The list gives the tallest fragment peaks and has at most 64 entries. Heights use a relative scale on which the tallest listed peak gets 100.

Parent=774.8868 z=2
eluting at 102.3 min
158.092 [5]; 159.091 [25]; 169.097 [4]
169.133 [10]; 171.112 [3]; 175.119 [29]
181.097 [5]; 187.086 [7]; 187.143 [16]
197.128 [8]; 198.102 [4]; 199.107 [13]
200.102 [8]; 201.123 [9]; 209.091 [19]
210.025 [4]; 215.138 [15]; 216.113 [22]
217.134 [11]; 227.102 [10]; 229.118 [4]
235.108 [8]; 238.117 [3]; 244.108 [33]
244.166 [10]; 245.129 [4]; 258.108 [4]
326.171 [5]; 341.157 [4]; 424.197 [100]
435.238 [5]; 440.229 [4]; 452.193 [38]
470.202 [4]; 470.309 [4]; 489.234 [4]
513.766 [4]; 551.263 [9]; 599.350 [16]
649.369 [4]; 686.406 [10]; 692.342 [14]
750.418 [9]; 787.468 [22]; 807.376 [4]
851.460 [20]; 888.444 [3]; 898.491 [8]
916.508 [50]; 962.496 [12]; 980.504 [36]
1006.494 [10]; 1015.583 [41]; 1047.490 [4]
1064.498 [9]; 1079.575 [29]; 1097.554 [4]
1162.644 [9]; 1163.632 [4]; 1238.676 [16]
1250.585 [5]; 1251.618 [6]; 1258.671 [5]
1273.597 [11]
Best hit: EPGWVETTTLLM[+15.9949]R
Match probability: 99%
Molecular formula: C68H109N17O22S
Mass error: -4.1 ppm
Explained intensity: 47%
Bond coverage: 8 of 12
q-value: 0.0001
Source protein: Fructose-1,6-bisphosphatase (glpX, Q5LSN4)
Residues: 290-302
Identified fragments: 916.508 (y8-CH4SO), 1015.583 (y9-CH4SO), 452.193 (b4-H2O), 980.504 (y8), 175.119 (y1), 1079.575 (y9), 159.091 (immonium W), 787.468 (y7-CH4SO), 851.460 (y7), 209.091 (b2-H2O), 199.107 (a2), 962.496 (y8-H2O), 227.102 (b2), 551.263 (b5-H2O), 750.418 (y6), 158.092 (y1-NH3), 435.238 (y3), 1258.671 (y11-CH4SO), 649.369 (y5), 440.229 (internal PGWV), 470.202 (b4)

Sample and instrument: Species in the dataset: Alteromonas macleodii and Ruegeria pomeroyi DSS-3. Sample conditions: strain: DSS-3; material: cells; medium: acetate. Proteolysis was carried out with trypsin. These spectra were measured on Orbitrap Fusion.